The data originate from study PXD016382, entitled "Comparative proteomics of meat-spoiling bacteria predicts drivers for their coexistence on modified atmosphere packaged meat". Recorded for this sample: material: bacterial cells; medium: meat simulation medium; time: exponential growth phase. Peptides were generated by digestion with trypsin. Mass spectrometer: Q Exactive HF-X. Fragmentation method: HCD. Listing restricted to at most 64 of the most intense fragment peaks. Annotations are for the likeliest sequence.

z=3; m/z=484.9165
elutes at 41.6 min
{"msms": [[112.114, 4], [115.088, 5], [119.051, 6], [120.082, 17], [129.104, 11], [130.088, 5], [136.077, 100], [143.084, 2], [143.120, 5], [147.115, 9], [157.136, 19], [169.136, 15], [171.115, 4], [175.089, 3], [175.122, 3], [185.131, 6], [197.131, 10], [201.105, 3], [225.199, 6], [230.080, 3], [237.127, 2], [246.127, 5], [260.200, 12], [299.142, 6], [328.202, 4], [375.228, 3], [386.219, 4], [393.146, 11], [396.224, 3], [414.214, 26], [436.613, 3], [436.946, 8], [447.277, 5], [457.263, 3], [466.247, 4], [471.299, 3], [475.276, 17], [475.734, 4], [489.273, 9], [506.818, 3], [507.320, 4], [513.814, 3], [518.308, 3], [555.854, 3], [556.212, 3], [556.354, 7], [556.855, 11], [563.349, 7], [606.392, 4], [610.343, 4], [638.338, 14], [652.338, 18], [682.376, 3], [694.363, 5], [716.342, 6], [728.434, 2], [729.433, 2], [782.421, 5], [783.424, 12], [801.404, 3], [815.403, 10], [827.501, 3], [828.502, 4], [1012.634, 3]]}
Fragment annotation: 147.115 is y1 +K, 260.200 is y2 +I, 375.228 is y3 +D, 489.273 is y4 +N, 652.338 is y5 +Y, 815.403 is y6 +Y, 328.202 is b4, 475.276 is b5 +F, 638.338 is b6 +Y, 801.404 is b7 +Y, 129.104 is y1-H2O, 130.088 is y1-NH3, 457.263 is b5-H2O, 447.277 is a5, 610.343 is a6, 230.080 is ND internal, 393.146 is YND internal, 556.212 is YYND internal, 120.082 is immonium F, 136.077 is immonium Y
What it could be:
1. KAGAFYYYNDIK (secure)
Modified residues: none
Molecular formula: C70H97N15O19
Observed mass: 1451.728 Da
Order not shown by the fragments: K1-A4